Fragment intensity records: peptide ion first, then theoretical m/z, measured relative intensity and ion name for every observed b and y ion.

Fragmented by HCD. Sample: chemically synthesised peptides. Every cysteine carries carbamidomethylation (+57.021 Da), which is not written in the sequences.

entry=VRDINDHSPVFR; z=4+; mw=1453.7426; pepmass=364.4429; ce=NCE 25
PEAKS
Mz=128.592 i=3 ion=b2++
Mz=161.597 i=10 ion=y2++
Mz=175.119 i=130 ion=y1+
Mz=186.106 i=58 ion=b3++
Mz=242.648 i=5 ion=b4++
Mz=256.177 i=37 ion=b2+
Mz=259.658 i=56 ion=y4++
Mz=284.144 i=2 ion=b7+++
Mz=299.669 i=23 ion=b5++
Mz=303.174 i=13 ion=y5++
Mz=313.154 i=18 ion=b8+++
Mz=322.187 i=999 ion=y2+
Mz=324.495 i=10 ion=y8+++
Mz=357.182 i=5 ion=b6++
Mz=371.204 i=500 ion=b3+
Mz=371.703 i=102 ion=y6++
Mz=421.256 i=106 ion=y3+
Mz=425.712 i=126 ion=b7++
Mz=429.217 i=103 ion=y7++
Mz=452.565 i=76 ion=y11+++
Mz=469.228 i=376 ion=b8++
Mz=484.288 i=104 ion=b4+
Mz=486.238 i=256 ion=y8++
Mz=517.754 i=203 ion=b9++
Mz=518.309 i=287 ion=y4+
Mz=542.780 i=7 ion=y9++
Mz=567.289 i=9 ion=b10++
Mz=598.331 i=7 ion=b5+
Mz=600.294 i=5 ion=y10++
Mz=605.341 i=163 ion=y5+
Mz=713.358 i=57 ion=b6+
Mz=742.399 i=19 ion=y6+
Mz=850.417 i=2 ion=b7+
Mz=937.449 i=2 ion=b8+

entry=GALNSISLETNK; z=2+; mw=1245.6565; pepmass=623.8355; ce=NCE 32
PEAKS
Mz=129.066 i=104 ion=b2+
Mz=147.113 i=43 ion=y1+
Mz=242.150 i=261 ion=b3+
Mz=261.156 i=131 ion=y2+
Mz=356.193 i=34 ion=b4+
Mz=362.203 i=283 ion=y3+
Mz=443.225 i=44 ion=b5+
Mz=446.243 i=42 ion=y8++
Mz=491.246 i=196 ion=y4+
Mz=503.264 i=37 ion=y9++
Mz=604.330 i=186 ion=y5+
Mz=691.362 i=999 ion=y6+
Mz=804.446 i=401 ion=y7+
Mz=891.478 i=561 ion=y8+
Mz=1005.521 i=493 ion=y9+
Mz=1118.605 i=31 ion=y10+

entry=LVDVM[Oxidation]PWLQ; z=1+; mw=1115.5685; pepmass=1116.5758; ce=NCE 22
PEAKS
Mz=260.160 i=6 ion=y2+
Mz=328.187 i=7 ion=b3+
Mz=427.255 i=23 ion=b4+
Mz=446.240 i=5 ion=y3+
Mz=543.293 i=999 ion=y4+
Mz=574.291 i=311 ion=b5+
Mz=671.343 i=32 ion=b6+
Mz=690.328 i=238 ion=y5+
Mz=789.396 i=27 ion=y6+
Mz=857.423 i=236 ion=b7+
Mz=904.423 i=41 ion=y7+
Mz=970.507 i=590 ion=b8+
Mz=1003.492 i=6 ion=y8+

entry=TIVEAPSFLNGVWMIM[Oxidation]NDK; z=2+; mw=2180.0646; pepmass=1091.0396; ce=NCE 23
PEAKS
Mz=147.113 i=13 ion=y1+
Mz=215.139 i=224 ion=b2+
Mz=262.140 i=26 ion=y2+
Mz=314.207 i=189 ion=b3+
Mz=376.183 i=140 ion=y3+
Mz=443.250 i=426 ion=b4+
Mz=514.287 i=999 ion=b5+
Mz=523.218 i=449 ion=y4+
Mz=611.340 i=43 ion=b6+
Mz=636.302 i=210 ion=y5+
Mz=698.372 i=53 ion=b7+
Mz=767.343 i=296 ion=y6+
Mz=834.400 i=940 ion=y14++
Mz=845.440 i=161 ion=b8+
Mz=869.918 i=492 ion=y15++
Mz=934.440 i=287 ion=y16++
Mz=953.422 i=616 ion=y7+
Mz=958.524 i=193 ion=b9+
Mz=983.974 i=513 ion=y17++
Mz=1052.490 i=67 ion=y8+
Mz=1072.567 i=118 ion=b10+
Mz=1109.512 i=231 ion=y9+
Mz=1129.589 i=48 ion=b11+
Mz=1223.555 i=331 ion=y10+
Mz=1228.657 i=221 ion=b12+
Mz=1336.639 i=229 ion=y11+
Mz=1414.737 i=61 ion=b13+
Mz=1483.707 i=74 ion=y12+
Mz=1545.777 i=53 ion=b14+
Mz=1570.739 i=51 ion=y13+
Mz=1658.861 i=44 ion=b15+
Mz=1667.792 i=621 ion=y14+
Mz=1738.829 i=60 ion=y15+

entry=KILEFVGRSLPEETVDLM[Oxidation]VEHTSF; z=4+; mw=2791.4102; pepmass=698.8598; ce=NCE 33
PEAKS
Mz=166.086 i=999 ion=y1+
Mz=242.186 i=183 ion=b2+
Mz=253.118 i=168 ion=y2+
Mz=354.166 i=26 ion=y3+
Mz=355.270 i=100 ion=b3+
Mz=360.172 i=25 ion=y6++
Mz=414.252 i=18 ion=b11+++
Mz=433.689 i=59 ion=y7++
Mz=472.290 i=26 ion=b8++
Mz=484.313 i=83 ion=b4+
Mz=490.231 i=78 ion=y8++
Mz=491.225 i=344 ion=y4+
Mz=500.280 i=29 ion=b13+++
Mz=515.806 i=51 ion=b9++
Mz=533.963 i=34 ion=b14+++
Mz=572.348 i=371 ion=b10++
Mz=620.267 i=155 ion=y5+
Mz=620.874 i=76 ion=b11++
Mz=631.381 i=77 ion=b5+
Mz=685.396 i=442 ion=b12++
Mz=719.336 i=233 ion=y6+
Mz=721.353 i=28 ion=y19+++
Mz=730.450 i=47 ion=b6+
Mz=749.917 i=465 ion=b13++
Mz=800.441 i=341 ion=b14++
Mz=849.975 i=31 ion=b15++
Mz=866.371 i=199 ion=y7+
Mz=907.488 i=398 ion=b16++
Mz=964.030 i=40 ion=b17++
Mz=979.455 i=67 ion=y8+
Mz=1094.482 i=159 ion=y9+
Mz=1143.688 i=184 ion=b10+

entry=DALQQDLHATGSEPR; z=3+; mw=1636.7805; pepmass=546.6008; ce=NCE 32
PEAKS
Mz=175.119 i=124 ion=y1+
Mz=187.071 i=696 ion=b2+
Mz=272.172 i=999 ion=y2+
Mz=300.155 i=212 ion=b3+
Mz=401.214 i=32 ion=y3+
Mz=427.709 i=391 ion=y8++
Mz=428.214 i=141 ion=b4+
Mz=484.251 i=211 ion=y9++
Mz=488.246 i=82 ion=y4+
Mz=541.765 i=202 ion=y10++
Mz=545.268 i=319 ion=y5+
Mz=556.273 i=21 ion=b5+
Mz=605.794 i=539 ion=y11++
Mz=646.315 i=573 ion=y6+
Mz=669.823 i=437 ion=y12++
Mz=717.353 i=844 ion=y7+
Mz=726.365 i=425 ion=y13++
Mz=761.884 i=17 ion=y14++
Mz=854.411 i=411 ion=y8+
Mz=967.496 i=114 ion=y9+
Mz=1082.522 i=130 ion=y10+
Mz=1210.581 i=77 ion=y11+